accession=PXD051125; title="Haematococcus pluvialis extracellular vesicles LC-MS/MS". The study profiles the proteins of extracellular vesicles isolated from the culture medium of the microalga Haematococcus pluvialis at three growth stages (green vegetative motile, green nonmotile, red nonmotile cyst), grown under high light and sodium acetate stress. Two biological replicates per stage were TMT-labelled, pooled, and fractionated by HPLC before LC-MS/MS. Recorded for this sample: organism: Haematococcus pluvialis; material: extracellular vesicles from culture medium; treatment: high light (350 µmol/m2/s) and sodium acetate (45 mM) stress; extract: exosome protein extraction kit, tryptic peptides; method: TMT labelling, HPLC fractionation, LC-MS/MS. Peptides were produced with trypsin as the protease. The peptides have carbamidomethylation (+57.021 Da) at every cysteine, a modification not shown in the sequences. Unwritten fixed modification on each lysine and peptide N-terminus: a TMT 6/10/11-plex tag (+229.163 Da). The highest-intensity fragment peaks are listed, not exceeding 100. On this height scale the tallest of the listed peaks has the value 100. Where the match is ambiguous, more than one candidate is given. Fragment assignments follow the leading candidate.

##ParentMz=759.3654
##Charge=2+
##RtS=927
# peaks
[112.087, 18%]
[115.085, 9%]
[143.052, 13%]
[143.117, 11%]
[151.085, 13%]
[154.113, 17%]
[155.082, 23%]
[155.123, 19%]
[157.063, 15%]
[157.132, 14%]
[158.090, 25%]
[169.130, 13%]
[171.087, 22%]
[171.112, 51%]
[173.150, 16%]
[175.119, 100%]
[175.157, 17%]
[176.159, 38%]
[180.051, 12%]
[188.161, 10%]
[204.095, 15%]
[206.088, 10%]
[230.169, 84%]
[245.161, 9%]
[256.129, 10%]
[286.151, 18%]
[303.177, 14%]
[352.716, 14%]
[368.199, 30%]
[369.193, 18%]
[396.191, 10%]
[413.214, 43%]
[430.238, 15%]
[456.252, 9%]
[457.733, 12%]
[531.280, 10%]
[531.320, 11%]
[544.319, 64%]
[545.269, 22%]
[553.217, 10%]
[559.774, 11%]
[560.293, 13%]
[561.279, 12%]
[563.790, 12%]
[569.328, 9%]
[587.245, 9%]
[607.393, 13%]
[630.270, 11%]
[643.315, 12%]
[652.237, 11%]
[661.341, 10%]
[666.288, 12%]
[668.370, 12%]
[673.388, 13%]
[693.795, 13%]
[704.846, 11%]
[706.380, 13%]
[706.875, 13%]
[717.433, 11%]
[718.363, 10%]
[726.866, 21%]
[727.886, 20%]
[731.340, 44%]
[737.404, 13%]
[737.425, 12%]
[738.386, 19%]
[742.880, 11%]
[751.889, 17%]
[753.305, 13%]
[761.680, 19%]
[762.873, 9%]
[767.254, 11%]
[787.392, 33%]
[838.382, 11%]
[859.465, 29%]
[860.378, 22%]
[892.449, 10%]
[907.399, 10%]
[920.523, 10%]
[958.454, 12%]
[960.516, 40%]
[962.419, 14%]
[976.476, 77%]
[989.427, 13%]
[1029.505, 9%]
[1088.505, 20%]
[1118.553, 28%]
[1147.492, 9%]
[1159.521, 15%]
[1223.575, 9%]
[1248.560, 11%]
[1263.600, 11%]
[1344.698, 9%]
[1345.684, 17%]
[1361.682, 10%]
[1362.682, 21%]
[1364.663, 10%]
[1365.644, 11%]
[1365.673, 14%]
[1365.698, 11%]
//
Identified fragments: {"y1+": 175.119, "y4+": 430.238, "y7+": 787.392, "y11+": 1159.521, "b3+": 545.269, "b5+": 731.340, "b6+": 860.378, "b7+": 989.427, "b8+": 1088.505, "y1-NH3+": 158.090, "y4-NH3+": 413.214, "imm. R-NH3": 112.087, "intact tag": 230.169}
Best hit: EADADEEVPTGR (prob. 99%)
Bond coverage: 7 of 11
Order not fixed by the main ion series: A2-D3, A4-D5, P9-G11